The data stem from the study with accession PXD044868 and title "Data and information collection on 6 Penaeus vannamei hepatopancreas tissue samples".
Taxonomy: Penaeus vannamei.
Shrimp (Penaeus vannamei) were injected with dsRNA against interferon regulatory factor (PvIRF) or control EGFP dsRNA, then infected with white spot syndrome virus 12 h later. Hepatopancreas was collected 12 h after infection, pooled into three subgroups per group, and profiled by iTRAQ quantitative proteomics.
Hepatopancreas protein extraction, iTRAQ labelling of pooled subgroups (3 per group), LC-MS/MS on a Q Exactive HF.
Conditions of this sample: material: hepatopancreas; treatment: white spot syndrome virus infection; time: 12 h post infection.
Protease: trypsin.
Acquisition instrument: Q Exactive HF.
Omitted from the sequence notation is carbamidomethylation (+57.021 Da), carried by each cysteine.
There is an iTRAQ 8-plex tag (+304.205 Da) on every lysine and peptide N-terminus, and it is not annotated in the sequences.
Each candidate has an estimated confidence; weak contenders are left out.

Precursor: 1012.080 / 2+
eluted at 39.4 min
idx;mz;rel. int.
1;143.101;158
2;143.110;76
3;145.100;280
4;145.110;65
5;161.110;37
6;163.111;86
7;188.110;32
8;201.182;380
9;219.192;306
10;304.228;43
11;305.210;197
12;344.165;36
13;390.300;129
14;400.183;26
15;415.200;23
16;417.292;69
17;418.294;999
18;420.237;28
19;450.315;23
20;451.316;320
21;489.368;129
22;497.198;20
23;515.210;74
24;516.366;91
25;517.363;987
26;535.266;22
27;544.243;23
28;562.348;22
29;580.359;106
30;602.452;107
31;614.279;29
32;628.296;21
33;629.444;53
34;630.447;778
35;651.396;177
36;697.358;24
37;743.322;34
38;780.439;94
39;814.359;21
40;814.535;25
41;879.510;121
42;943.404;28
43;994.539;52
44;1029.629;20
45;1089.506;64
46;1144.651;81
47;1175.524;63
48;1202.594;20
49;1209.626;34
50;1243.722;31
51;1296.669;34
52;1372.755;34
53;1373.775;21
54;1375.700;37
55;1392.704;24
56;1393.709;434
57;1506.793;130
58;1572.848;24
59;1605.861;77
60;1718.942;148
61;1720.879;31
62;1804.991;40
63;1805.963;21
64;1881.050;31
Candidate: LVLPSSQDVEAEK
Confidence in the match: 0.99
Also possible: n/a
Chemical formula: C75[13C]14H151N21[15N]2O29; Bond coverage: 11 of 12; Order not shown by the fragments: S6-Q7
Peaks accounted for:
mz,ion
305.210,whole tag
390.300,a1
400.183,int PSSQ
418.294,b1
451.316,y1
489.368,a2
515.210,int PSSQD
517.363,b2
562.348,y2-H2O
580.359,y2
602.452,a3
614.279,int PSSQDV
630.447,b3
651.396,y3
697.358,y10(2+)
780.439,y4
814.535,b5
879.510,y5
994.539,y6
1029.629,b7
1144.651,b8
1209.626,y8
1243.722,b9
1296.669,y9
1372.755,b10
1375.700,y10-H2O
1393.709,y10
1506.793,y11
1572.848,b12
1605.861,y12